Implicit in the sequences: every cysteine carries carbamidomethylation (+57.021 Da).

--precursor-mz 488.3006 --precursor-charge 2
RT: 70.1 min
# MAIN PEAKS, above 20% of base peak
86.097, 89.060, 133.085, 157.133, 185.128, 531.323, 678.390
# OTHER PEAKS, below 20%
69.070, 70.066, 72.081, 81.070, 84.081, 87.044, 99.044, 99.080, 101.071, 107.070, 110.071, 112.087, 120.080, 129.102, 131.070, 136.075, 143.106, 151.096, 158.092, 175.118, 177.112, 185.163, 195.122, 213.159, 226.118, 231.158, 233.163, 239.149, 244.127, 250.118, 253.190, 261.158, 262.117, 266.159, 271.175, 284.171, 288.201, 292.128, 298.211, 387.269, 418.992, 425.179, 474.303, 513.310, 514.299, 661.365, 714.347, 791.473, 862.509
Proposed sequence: LALFGSVLR (firm, 99%)
Calculated mass: 974.5913 Da
Error: -4.8 ppm
Stretches of unproven order: none
Peak identities:
y1	175.118
y2	288.201
y3	387.269
y4	474.303
y5	531.323
y6	678.390
y7	791.473
y8	862.509
b2	185.128
b3	298.211
y1-NH3	158.092
y2-NH3	271.175
y5-H2O	513.310
y5-NH3	514.299
y6-NH3	661.365
a2	157.133
VL-CO internal	185.163
VL internal	213.159
GSV-H2O internal	226.118
LF-CO internal	233.163
GSV internal	244.127
LF internal	261.158
FGS internal	292.128
imm. V	72.081
imm. L/I	86.097
imm. R-NH3	112.087
imm. F	120.080

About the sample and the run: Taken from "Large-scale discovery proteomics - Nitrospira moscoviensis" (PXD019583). Sample species: Nitrospira moscoviensis. The sample: run type: fraction series; strain: M-1; genome: NZ_CP011801.1; material: cells; medium: NOB mineral salts medium with nitrite; setting: membrane bioreactor, steady state; extract: soluble protein fraction, high pH reversed-phase fractionated; fraction: high pH fraction 8. The protein sample was treated with trypsin for digestion. The data come from Q Exactive.